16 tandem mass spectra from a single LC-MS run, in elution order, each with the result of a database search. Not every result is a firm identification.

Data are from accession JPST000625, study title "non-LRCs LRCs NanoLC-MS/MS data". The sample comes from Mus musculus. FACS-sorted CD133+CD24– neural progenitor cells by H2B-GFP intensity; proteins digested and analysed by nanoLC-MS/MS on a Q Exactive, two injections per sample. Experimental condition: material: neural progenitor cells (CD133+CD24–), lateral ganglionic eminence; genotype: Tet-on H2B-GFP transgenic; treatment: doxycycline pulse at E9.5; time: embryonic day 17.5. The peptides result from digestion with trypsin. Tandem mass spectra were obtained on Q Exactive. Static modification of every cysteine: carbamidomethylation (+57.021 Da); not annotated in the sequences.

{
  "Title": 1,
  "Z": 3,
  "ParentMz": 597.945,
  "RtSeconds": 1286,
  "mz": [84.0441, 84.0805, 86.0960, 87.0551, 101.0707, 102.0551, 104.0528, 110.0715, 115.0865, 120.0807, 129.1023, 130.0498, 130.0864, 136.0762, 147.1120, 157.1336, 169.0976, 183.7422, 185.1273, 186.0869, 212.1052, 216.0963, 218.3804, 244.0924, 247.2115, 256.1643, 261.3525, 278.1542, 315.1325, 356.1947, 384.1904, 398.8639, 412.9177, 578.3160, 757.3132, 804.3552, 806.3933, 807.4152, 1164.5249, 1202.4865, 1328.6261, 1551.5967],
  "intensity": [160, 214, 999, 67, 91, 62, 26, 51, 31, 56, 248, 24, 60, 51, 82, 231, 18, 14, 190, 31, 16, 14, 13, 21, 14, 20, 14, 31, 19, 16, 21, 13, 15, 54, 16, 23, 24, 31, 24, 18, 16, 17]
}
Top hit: IAANEETQERDEQMK
Conf.: 0.90
Modifications: none | Bond coverage: 5 of 14
Peak annotations: E-H2O immonium 84.0441 | K-NH3 immonium 84.0805 | L/I immonium 86.0960 | N immonium 87.0551 | Q immonium 101.0707 | E immonium 102.0551 | M immonium 104.0528 | y1-H2O 129.1023 | y1-NH3 130.0864 | y1 147.1120 | a2 157.1336 | b2 185.1273 | internal AN 186.0869 | internal NE-CO 216.0963 | internal NE 244.0924 | b3 256.1643 | y2 278.1542 | y13++ 804.3552 | y9 1164.5249

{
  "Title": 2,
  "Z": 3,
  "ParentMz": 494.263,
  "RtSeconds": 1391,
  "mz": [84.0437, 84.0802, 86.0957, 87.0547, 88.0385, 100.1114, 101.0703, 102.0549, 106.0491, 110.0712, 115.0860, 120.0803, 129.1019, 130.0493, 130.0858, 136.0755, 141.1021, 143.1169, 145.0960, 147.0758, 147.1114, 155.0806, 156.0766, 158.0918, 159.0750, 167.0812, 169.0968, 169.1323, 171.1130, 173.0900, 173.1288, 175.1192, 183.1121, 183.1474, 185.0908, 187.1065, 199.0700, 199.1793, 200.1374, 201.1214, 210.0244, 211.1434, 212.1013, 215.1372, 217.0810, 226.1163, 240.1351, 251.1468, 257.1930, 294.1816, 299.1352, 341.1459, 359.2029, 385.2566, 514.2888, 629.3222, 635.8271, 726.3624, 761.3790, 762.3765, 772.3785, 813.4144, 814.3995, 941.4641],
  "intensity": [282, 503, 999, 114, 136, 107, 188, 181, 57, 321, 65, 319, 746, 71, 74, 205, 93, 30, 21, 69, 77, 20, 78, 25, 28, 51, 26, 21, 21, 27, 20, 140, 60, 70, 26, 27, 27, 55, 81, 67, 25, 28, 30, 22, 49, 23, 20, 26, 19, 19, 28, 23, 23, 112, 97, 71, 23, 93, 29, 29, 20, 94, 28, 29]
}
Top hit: LPNSKQSPDEPLR
Conf.: 0.99
Modifications: none | Bond coverage: 7 of 12
Peak annotations: E-H2O immonium 84.0437 | K-NH3 immonium 84.0802 | L/I immonium 86.0957 | N immonium 87.0547 | D immonium 88.0385 | Q immonium 101.0703 | E immonium 102.0549 | y1-NH3 158.0918 | y1 175.1192 | a2 183.1474 | b2 211.1434 | internal PNS 299.1352 | y3 385.2566 | y4 514.2888 | y5 629.3222 | y11++ 635.8271 | y7 813.4144 | y8 941.4641

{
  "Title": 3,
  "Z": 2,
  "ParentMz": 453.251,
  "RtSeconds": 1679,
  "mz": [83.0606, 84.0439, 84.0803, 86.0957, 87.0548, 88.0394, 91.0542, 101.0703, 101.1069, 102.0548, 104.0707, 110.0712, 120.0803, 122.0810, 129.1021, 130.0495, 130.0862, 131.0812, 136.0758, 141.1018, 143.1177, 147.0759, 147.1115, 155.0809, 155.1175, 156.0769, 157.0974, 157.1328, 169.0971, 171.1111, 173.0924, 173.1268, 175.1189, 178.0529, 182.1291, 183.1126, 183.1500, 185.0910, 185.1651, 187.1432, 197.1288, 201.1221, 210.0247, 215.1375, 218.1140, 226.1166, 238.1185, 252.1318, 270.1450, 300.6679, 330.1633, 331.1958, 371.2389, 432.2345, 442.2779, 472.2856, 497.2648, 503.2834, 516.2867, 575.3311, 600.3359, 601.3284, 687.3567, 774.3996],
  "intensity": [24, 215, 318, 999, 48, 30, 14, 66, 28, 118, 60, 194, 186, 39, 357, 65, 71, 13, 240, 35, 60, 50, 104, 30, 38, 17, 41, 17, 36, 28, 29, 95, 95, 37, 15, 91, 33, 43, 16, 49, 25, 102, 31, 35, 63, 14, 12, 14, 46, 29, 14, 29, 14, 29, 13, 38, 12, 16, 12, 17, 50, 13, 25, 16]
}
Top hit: unassigned

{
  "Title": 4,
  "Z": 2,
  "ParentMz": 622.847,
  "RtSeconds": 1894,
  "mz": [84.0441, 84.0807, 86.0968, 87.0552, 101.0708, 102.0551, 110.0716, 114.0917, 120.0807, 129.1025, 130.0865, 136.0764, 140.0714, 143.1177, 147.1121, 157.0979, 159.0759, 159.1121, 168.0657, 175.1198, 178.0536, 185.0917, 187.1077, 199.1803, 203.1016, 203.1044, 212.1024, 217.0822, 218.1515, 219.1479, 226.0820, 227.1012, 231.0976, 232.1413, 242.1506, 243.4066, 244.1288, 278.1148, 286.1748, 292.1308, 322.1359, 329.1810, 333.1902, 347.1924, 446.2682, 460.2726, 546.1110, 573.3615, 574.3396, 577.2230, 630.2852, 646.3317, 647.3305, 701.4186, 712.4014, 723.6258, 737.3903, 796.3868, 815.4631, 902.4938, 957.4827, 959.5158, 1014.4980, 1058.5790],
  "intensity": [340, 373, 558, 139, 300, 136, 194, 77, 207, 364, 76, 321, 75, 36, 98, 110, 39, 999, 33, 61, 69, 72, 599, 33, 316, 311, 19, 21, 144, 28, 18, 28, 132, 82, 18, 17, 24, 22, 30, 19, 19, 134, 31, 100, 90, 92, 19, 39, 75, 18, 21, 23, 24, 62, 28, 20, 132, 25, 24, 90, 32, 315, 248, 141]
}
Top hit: IQESAKQIEAK
Conf.: 0.45
Peak annotations: E-H2O immonium 84.0441 | K-NH3 immonium 84.0807 | L/I immonium 86.0968 | Q immonium 101.0708 | E immonium 102.0551 | y1-H2O 129.1025 | y1-NH3 130.0865 | y1 147.1121 | y2 218.1515 | b2 242.1506 | b6++ 329.1810 | y3 347.1924 | y4 460.2726

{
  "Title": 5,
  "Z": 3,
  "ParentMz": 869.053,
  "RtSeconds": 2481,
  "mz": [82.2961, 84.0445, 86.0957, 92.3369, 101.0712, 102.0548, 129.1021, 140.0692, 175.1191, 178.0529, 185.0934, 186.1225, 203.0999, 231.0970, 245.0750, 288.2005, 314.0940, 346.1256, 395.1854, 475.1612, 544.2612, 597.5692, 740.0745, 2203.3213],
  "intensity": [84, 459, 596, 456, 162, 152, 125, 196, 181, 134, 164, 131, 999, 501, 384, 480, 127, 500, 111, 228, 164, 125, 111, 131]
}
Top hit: TEDESLVENNDNVDEEAREELR
Conf.: 0.60
Peak annotations: E-H2O immonium 84.0445 | L/I immonium 86.0957 | E immonium 102.0548 | y1 175.1191 | a2 203.0999 | b2 231.0970 | internal ED 245.0750 | y2 288.2005 | b3 346.1256 | b4 475.1612

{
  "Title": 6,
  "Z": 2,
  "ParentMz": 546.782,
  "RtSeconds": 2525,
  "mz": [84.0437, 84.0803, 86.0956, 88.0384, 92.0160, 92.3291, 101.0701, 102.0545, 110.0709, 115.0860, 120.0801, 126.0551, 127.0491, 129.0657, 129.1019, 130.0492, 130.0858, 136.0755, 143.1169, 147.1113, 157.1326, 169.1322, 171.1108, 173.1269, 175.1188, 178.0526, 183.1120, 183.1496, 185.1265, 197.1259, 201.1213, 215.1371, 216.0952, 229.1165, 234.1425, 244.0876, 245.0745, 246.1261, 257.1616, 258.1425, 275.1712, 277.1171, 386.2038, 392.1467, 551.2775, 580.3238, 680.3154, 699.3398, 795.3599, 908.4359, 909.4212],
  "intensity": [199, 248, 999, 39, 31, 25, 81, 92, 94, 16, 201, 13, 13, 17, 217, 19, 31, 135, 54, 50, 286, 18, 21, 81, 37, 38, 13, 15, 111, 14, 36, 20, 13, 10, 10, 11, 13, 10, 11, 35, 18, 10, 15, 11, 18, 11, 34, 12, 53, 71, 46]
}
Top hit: AIIDEFEQK
Conf.: 0.99
Modifications: none | Bond coverage: 6 of 8
Peak annotations: E-H2O immonium 84.0437 | K-NH3 immonium 84.0803 | L/I immonium 86.0956 | D immonium 88.0384 | Q immonium 101.0701 | E immonium 102.0545 | F immonium 120.0801 | y1-H2O 129.1019 | y1-NH3 130.0858 | y1 147.1113 | a2 157.1326 | b2 185.1265 | internal ID-CO 201.1213 | internal ID 229.1165 | internal DE 245.0745 | y2-NH3 258.1425 | y2 275.1712 | internal EF 277.1171 | y3-H2O 386.2038 | y4 551.2775 | y5 680.3154 | y6 795.3599 | y7 908.4359

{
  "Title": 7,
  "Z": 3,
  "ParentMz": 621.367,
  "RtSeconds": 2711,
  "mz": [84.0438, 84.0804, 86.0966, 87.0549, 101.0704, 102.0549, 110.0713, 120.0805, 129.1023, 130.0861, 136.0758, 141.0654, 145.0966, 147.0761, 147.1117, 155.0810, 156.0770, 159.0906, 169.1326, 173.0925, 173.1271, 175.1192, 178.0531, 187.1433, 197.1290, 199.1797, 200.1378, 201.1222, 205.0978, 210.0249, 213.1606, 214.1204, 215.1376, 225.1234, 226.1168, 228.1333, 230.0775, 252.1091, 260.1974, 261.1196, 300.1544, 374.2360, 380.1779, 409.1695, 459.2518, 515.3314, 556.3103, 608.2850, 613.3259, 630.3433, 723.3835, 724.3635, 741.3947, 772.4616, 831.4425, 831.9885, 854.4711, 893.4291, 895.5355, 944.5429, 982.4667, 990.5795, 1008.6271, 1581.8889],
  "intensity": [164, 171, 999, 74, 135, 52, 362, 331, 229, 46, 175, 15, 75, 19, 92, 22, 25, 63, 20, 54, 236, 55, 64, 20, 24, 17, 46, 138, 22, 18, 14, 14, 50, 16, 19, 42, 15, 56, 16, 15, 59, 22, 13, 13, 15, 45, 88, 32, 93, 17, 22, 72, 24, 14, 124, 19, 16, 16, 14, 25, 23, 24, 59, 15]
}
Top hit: TVLQRPLSLIQGPPGTGK
Conf.: 0.90
Modifications: none | Bond coverage: 8 of 17
Peak annotations: Q-NH3 immonium 84.0438 | K-NH3 immonium 84.0804 | L/I immonium 86.0966 | Q immonium 101.0704 | y1-H2O 129.1023 | y1-NH3 130.0861 | y1 147.1117 | internal GP 155.0810 | y4-NH3++ 173.0925 | a2 173.1271 | b2 201.1222 | internal VL 213.1606 | y5 459.2518 | y6 556.3103 | y7 613.3259 | y8-H2O 723.3835 | y8-NH3 724.3635 | y8 741.3947 | y9 854.4711 | b8 895.5355 | b9 1008.6271

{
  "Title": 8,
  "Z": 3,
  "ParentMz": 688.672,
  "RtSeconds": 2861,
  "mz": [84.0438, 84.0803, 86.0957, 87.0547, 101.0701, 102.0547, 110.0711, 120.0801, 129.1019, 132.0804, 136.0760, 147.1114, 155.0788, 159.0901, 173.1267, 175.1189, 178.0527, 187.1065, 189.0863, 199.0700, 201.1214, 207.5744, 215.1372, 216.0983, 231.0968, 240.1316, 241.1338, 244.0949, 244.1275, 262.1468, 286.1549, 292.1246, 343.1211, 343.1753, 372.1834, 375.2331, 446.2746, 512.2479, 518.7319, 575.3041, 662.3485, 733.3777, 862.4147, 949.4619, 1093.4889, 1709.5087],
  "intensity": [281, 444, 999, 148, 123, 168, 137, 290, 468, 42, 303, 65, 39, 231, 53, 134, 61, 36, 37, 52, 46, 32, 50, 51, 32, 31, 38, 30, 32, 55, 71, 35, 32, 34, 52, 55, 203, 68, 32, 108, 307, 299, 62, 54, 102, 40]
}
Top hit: GTNTGVWVGVSGSEASEALSR
Conf.: 0.90
Modifications: none | Bond coverage: 10 of 20
Peak annotations: E-H2O immonium 84.0438 | L/I immonium 86.0957 | N immonium 87.0547 | E immonium 102.0547 | W immonium 159.0901 | internal LS-CO 173.1267 | y1 175.1189 | internal VS 187.1065 | internal LS 201.1214 | internal TN 216.0983 | internal GVS 244.1275 | y2 262.1468 | internal VW 286.1549 | internal GVW 343.1753 | internal NTGV 372.1834 | y3 375.2331 | y4 446.2746 | b6-H2O 512.2479 | y5 575.3041 | y6 662.3485 | y7 733.3777 | y8 862.4147 | y9 949.4619 | y11 1093.4889

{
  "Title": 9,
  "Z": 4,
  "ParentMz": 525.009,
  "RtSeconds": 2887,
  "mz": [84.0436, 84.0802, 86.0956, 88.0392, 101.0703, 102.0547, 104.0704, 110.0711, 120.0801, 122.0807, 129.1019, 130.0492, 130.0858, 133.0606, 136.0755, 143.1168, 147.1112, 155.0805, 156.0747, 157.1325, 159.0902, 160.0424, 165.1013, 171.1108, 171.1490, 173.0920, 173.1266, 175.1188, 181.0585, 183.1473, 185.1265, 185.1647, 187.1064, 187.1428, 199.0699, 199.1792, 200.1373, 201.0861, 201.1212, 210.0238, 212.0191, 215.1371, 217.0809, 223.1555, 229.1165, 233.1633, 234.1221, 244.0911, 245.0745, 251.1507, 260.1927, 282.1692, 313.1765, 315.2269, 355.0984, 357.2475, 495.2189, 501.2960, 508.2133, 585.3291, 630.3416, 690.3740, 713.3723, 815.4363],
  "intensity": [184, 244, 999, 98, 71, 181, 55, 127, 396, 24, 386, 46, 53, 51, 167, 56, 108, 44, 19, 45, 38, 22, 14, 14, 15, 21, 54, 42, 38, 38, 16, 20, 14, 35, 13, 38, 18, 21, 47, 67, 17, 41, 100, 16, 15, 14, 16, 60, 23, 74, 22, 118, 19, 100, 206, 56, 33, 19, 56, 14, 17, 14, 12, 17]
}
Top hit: unknown

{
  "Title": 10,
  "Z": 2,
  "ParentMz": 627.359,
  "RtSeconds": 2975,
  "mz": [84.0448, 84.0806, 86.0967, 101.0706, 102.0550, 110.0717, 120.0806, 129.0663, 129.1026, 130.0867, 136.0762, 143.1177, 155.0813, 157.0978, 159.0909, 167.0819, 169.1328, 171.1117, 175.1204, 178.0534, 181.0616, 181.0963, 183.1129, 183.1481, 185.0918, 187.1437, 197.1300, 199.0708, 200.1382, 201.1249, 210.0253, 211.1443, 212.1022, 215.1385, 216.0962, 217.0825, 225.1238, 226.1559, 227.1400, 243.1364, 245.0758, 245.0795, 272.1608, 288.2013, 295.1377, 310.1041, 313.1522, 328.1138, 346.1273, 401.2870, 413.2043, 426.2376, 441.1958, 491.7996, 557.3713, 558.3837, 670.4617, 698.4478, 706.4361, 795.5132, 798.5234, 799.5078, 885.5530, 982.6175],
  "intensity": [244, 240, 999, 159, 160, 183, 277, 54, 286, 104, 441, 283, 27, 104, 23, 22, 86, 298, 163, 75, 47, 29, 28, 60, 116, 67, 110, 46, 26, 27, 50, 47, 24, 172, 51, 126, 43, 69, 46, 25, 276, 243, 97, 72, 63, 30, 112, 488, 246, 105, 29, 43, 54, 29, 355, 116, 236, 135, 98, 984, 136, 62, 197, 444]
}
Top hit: DETIPPVTILR
Conf.: 0.99
Modifications: none | Bond coverage: 7 of 10
Peak annotations: E-H2O immonium 84.0448 | L/I immonium 86.0967 | E immonium 102.0550 | y1 175.1204 | a2 217.0825 | b2 245.0758 | y2 288.2013 | b3-H2O 328.1138 | b3 346.1273 | y3 401.2870 | b4-H2O 441.1958 | y6 698.4478 | y7 795.5132

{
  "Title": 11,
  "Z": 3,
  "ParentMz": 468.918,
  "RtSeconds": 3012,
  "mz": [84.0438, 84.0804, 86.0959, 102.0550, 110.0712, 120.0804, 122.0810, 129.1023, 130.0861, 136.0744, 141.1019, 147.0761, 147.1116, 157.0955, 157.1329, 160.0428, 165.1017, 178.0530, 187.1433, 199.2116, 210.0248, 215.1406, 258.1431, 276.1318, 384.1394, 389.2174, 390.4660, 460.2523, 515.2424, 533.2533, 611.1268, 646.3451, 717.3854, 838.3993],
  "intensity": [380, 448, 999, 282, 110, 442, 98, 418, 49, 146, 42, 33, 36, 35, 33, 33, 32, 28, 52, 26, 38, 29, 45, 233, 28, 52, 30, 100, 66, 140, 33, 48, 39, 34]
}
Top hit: FQLAVEALEQEK
Conf.: 0.99
Modifications: none | Bond coverage: 7 of 11
Peak annotations: E-H2O immonium 84.0438 | K-NH3 immonium 84.0804 | L/I immonium 86.0959 | E immonium 102.0550 | F immonium 120.0804 | y1-H2O 129.1023 | y1-NH3 130.0861 | y1 147.1116 | y2-H2O 258.1431 | b2 276.1318 | b3 389.2174 | b4 460.2523 | y4-H2O 515.2424 | y4 533.2533 | y5 646.3451 | y6 717.3854

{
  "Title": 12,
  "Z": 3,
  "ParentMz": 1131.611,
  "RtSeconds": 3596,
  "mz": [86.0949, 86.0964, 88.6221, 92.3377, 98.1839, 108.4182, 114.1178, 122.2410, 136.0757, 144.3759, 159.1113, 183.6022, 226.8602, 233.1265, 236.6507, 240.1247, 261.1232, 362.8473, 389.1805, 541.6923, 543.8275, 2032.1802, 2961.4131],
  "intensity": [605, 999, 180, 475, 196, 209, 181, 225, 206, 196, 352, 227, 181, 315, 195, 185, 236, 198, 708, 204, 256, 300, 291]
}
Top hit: no reliable match

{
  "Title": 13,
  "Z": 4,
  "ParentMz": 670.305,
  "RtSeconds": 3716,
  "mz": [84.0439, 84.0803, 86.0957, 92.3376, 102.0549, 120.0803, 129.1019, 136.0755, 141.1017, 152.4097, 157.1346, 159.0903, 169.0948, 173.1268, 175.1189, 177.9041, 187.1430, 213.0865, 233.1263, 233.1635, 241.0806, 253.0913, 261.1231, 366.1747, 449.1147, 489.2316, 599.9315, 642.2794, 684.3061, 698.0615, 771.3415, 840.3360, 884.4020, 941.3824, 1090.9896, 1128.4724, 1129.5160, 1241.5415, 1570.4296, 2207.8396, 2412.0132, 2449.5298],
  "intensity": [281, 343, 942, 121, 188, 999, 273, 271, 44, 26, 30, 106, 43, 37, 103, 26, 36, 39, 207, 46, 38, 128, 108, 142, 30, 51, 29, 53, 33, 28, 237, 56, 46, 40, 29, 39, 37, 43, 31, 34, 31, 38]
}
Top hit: DHLFEESTFAPYIDELSDEQHR
Conf.: 0.90
Modifications: none | Bond coverage: 8 of 21
Peak annotations: E-H2O immonium 84.0439 | L/I immonium 86.0957 | E immonium 102.0549 | F immonium 120.0803 | Y immonium 136.0755 | internal AP-CO 141.1017 | internal AP 169.0948 | y1 175.1189 | internal PY-CO 233.1263 | b2 253.0913 | internal PY 261.1231 | b3 366.1747 | internal PYID 489.2316 | b5 642.2794 | y5 684.3061 | b6 771.3415 | b7-H2O 840.3360 | y7 884.4020 | b8-H2O 941.3824 | y9 1128.4724

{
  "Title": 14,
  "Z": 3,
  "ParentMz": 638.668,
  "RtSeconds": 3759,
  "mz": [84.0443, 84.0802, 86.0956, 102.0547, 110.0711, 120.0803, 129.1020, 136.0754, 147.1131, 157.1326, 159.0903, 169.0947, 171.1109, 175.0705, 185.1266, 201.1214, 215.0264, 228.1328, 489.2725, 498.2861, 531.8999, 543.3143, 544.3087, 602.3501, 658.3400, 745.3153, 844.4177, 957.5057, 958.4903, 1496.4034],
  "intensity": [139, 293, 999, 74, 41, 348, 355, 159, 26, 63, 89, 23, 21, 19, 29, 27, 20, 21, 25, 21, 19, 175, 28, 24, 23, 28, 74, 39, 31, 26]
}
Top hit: IAVGSDSDLVIWDPDALK
Conf.: 0.90
Modifications: none | Bond coverage: 5 of 17
Peak annotations: K-NH3 immonium 84.0802 | L/I immonium 86.0956 | y1-H2O 129.1020 | y1 147.1131 | a2 157.1326 | W immonium 159.0903 | internal AV 171.1109 | b2 185.1266 | internal AVG 228.1328 | y5 543.3143 | y6 658.3400 | y7 844.4177

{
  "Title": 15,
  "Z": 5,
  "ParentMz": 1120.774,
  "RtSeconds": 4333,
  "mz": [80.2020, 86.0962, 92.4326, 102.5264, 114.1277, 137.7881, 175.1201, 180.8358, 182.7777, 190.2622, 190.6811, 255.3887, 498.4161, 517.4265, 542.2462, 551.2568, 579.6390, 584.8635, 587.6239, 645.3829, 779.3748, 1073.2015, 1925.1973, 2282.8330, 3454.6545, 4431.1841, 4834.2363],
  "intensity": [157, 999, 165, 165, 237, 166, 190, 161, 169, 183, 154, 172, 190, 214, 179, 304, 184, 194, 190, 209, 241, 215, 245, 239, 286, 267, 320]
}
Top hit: none found

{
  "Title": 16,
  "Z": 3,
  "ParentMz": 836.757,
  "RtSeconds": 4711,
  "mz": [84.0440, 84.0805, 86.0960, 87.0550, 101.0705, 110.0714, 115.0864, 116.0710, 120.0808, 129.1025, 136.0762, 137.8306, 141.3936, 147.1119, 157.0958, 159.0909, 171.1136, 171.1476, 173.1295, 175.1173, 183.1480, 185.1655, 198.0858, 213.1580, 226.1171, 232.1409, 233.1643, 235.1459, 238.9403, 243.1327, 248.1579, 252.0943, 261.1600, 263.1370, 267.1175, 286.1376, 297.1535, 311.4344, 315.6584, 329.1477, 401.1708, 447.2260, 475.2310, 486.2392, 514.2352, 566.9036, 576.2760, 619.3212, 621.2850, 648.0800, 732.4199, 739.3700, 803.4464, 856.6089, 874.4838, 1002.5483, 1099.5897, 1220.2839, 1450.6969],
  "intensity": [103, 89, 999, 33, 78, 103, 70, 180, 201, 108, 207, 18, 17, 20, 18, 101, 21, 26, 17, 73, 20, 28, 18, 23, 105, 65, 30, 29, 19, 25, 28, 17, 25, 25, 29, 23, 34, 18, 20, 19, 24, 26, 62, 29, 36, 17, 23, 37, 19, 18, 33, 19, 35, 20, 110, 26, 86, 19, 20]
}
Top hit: LFQSFSDALIDGDPQAALEELTK
Conf.: 0.90
Modifications: none | Bond coverage: 9 of 22
Peak annotations: E-H2O immonium 84.0440 | K-NH3 immonium 84.0805 | L/I immonium 86.0960 | Q immonium 101.0705 | y2-NH3++ 116.0710 | F immonium 120.0808 | y1-H2O 129.1025 | y1 147.1119 | internal PQ 226.1171 | a2 233.1643 | internal LE 243.1327 | y2 248.1579 | b2 261.1600 | internal IDG 286.1376 | internal PQA 297.1535 | y5 619.3212 | y6 732.4199 | y7 803.4464 | y8 874.4838 | y9 1002.5483 | y10 1099.5897